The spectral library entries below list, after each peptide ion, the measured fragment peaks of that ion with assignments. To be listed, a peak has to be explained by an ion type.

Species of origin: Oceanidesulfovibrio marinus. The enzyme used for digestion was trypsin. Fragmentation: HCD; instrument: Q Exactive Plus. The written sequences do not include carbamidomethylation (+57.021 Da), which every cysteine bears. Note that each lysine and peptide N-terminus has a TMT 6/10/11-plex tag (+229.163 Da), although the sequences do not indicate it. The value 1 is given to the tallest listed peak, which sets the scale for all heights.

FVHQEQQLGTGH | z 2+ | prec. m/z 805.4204
-----
  [1454.754, 0.084] [b11]
  [1296.690, 0.091] [b9]
  [1239.668, 0.158] [b8]
  [1134.526, 0.060] [y10]
  [1126.585, 0.220] [b7]
  [998.529, 0.158] [b6]
  [870.469, 0.151] [b5]
  [796.909, 0.190] [prec-NH3^2]
  [796.413, 0.151] [prec-H2O^2]
  [741.425, 0.160] [b4]
  [727.882, 0.065] [b11^2]
  [718.877, 0.072] [b11-H2O^2]
  [690.367, 0.117] [b10-H2O^2]
  [648.848, 0.089] [b9^2]
  [620.337, 0.119] [b8^2]
  [613.365, 0.201] [b3]
  [595.284, 0.064] [y6-NH3]
  [563.796, 0.434] [b7^2]
  [555.284, 0.052] [b7-NH3^2]
  [499.766, 0.180] [b6^2]
  [484.251, 0.209] [y5]
  [476.307, 0.236] [b2]
  [448.312, 0.050] [a2]
  [377.238, 0.186] [b1]
  [371.167, 0.534] [y4]
  [353.156, 0.096] [y4-H2O]
  [349.243, 0.058] [a1]
  [314.145, 0.205] [y3]
  [230.170, 0.158] [whole tag]
  [213.098, 0.574] [y2]
  [195.088, 0.083] [y2-H2O]
  [156.077, 1.000] [y1]
  [110.072, 0.340] [imm. H]
-----
Confidence: 0.99